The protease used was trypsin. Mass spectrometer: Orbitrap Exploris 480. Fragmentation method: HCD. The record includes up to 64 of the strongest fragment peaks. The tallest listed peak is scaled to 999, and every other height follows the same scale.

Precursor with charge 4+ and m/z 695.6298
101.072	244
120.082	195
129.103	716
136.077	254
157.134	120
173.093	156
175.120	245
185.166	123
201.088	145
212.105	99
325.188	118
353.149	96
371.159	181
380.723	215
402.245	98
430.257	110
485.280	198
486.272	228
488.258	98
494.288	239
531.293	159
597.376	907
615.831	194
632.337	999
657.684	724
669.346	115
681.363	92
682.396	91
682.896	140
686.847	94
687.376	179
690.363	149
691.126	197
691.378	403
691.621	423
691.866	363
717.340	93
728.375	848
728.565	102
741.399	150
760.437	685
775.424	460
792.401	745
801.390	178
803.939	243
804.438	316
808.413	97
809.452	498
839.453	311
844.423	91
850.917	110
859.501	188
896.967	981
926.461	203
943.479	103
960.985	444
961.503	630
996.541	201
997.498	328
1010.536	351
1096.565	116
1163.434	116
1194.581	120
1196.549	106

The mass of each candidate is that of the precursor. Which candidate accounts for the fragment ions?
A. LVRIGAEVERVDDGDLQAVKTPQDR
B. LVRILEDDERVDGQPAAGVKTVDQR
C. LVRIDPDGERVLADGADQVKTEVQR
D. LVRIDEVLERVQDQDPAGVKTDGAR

Answer: C

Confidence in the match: 0.99
Ion assignments:
mz,ion
175.12,y1
402.25,y3
531.29,y4
632.34,y5
760.44,y6
380.72,y6 2+
859.50,y7
430.26,y7 2+
494.29,y8 2+
615.83,y11 2+
657.68,y18 3+
728.38,y20 3+
597.38,b5
809.45,b7
682.40,b12 2+
775.42,b14 2+
803.94,b15 2+
839.45,b16 2+
896.97,b17 2+
960.99,b18 2+
1010.54,b19 2+
485.28,y8-H2O 2+
185.17,a2
691.13,precursor-H2O 4+
691.38,precursor-NH3 4+
101.07,imm Q
682.90,b12 2+ M+1
804.44,b15 2+ M+1